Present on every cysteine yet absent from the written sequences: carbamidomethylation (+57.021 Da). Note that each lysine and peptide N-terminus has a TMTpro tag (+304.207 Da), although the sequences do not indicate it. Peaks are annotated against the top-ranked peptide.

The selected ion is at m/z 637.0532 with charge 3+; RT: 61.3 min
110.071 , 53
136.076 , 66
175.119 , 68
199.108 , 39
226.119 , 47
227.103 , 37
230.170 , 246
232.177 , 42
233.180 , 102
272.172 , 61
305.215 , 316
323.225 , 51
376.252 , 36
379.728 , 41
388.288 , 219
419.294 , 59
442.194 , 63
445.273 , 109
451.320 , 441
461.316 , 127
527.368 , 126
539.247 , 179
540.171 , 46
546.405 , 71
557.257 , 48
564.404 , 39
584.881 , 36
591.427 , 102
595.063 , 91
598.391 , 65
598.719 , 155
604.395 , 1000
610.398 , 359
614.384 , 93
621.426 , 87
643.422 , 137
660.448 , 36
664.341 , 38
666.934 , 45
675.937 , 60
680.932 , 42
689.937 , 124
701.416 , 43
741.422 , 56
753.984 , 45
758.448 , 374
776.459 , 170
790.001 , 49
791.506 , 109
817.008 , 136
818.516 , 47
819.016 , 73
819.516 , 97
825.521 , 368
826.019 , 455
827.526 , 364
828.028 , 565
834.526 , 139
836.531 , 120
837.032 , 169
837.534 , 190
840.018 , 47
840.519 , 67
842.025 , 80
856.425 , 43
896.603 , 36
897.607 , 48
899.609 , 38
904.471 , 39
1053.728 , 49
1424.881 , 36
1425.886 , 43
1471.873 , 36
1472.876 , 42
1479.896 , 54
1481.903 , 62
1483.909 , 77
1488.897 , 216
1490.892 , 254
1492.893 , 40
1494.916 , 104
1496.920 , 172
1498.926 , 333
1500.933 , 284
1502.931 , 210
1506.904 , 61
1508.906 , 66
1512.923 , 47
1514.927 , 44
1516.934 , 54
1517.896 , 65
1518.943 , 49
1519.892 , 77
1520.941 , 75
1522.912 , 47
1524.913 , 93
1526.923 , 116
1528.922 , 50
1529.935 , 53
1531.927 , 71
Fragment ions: 305.215: whole tag; 379.728: b4-H3PO4²⁺; 451.320: y1; 461.316: b1; 527.368: y4²⁺; 546.405: a2; 564.404: y2; 584.881: y5²⁺; 604.395: prec-H3PO4³⁺; 621.426: y3; 643.422: b3-H3PO4; 675.937: y7-H3PO4²⁺; 680.932: b7-H3PO4²⁺; 758.448: b4-H3PO4; 856.425: b4; 1053.728: y4
Peptide matches:
#1 RLS(ph)DKGLK, 0.99
Mass error: -0.1 ppm | Share of listed intensity explained: 25% | Bond coverage: 6 of 7 | Protein: Heterogeneous nuclear ribonucleoprotein U (HNRNPU, Q00839) | Protein positions: 24-31 | Neutral mass: 1908.138 Da | Order taken from the database: L2-S3

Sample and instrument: Taxon: Homo sapiens. Conditions of this sample: material: cortical organoids. Digest: trypsin. The mass spectrometer used was Orbitrap Fusion Lumos, with HCD as the fragmentation method.